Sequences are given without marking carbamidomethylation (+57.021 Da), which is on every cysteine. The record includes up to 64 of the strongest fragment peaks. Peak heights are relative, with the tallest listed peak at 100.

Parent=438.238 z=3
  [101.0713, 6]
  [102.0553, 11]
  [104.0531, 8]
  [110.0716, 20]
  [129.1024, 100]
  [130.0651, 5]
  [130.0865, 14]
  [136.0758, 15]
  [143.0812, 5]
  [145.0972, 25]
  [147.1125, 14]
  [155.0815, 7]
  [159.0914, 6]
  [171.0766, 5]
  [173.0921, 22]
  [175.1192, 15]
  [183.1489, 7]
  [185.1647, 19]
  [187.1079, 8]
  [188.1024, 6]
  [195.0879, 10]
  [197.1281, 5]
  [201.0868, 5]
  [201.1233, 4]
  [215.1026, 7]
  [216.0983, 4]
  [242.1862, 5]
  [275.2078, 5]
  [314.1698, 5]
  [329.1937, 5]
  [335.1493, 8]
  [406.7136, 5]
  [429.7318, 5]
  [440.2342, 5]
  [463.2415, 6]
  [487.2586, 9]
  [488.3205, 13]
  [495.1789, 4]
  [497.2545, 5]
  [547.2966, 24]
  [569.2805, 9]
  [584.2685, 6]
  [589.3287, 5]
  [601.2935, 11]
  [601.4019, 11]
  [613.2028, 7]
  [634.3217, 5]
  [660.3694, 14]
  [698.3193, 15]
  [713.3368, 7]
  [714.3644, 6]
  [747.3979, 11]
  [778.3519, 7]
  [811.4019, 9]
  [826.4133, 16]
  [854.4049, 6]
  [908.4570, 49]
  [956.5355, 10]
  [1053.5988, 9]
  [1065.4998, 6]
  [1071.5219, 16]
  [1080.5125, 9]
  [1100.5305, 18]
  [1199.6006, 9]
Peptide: LKYPLEEHQR
Reliability: 99%
Close rivals: -
Formula: C59H93N17O17; Explained intensity: 26%; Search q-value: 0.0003; Source protein: (S)-3-amino-2-methylpropionate transaminase (NEMVEDRAFT_v1g227385, A7SPT6); Residues: 206-215; Species: Nematostella vectensis; Order not shown by the fragments: H8-Q9
Fragment matches: 101.0713 (Q immonium); 102.0553 (E immonium); 110.0716 (H immonium); 136.0758 (Y immonium); 175.1192 (y1+); 242.1862 (b2+); 440.2342 (y3+); 497.2545 (b8-NH3++); 569.2805 (y4+); 698.3193 (y5+); 811.4019 (y6+); 908.4570 (y7+); 1071.5219 (y8+); 1199.6006 (y9+)

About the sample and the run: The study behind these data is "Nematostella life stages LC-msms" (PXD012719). Taxon: Nematostella vectensis. Peptides were generated by digestion with trypsin. Acquired on Q Exactive. Charge deconvolution was applied to those fragments whose charge was readable.